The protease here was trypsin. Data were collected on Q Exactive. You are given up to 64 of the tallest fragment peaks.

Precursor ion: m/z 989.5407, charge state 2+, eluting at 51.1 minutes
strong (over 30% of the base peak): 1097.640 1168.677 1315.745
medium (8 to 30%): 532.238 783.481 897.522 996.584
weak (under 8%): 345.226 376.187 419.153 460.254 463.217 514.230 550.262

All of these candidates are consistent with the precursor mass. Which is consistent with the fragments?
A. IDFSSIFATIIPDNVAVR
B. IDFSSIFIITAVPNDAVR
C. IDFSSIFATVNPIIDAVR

Answer: C
Matched b and y ions by option: 7 for A, 6 for B and 10 for C.

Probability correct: 99%
Labelled peaks: 345.226 y3; 460.254 y4; 783.481 y7; 897.522 y8; 996.584 y9; 1097.640 y10; 1168.677 y11; 1315.745 y12; 376.187 b3; 463.217 b4; 532.238 b5-H2O